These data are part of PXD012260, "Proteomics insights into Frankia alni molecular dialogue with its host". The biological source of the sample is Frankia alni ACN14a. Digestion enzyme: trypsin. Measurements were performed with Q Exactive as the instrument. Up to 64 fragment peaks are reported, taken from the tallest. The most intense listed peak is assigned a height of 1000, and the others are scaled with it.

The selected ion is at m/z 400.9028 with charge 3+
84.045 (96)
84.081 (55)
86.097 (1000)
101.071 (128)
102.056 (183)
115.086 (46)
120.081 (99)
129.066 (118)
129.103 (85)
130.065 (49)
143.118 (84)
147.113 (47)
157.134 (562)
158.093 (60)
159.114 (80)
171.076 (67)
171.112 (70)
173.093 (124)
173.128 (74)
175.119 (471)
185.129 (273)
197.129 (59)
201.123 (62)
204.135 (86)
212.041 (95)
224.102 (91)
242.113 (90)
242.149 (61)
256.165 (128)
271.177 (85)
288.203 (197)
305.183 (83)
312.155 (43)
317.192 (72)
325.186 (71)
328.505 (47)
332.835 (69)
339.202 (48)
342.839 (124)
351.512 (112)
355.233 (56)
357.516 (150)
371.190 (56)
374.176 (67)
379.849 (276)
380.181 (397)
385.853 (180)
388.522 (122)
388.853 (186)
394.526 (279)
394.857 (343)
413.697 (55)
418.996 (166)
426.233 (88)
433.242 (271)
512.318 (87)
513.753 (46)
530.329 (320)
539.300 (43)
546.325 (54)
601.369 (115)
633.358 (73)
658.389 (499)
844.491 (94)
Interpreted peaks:
84.05 → Imm-E-H2O
86.10 → Imm-L/I
101.07 → GA-CO internal
102.06 → Imm-E
129.07 → GA internal
157.13 → a_2
158.09 → y_1-NH3
173.09 → AT internal
175.12 → y_1
185.13 → b_2
256.17 → b_3
271.18 → y_2-NH3
288.20 → y_2
339.20 → b_4-H2O
371.19 → GAEL internal
426.23 → b_5-H2O
512.32 → y_4-H2O
530.33 → y_4
601.37 → y_5
658.39 → y_6
844.49 → y_8
Best candidate: ALATSVGAELIR
Probability correct: 99%
Other contenders: none
Modified residues: none
Chemical formula: C52H93N15O17
Calculated monoisotopic mass: 1199.6874 Da
Explained intensity: 50%
Cleavages seen: 8 of 11
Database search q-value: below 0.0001
Protein match: AAA+ ATPase domain-containing protein (FRAAL1932, Q0RPF1)
Protein positions: 67-78
Organism: Frankia alni
Residues the ladder does not order: A1-L2, S5-V6, E9-L10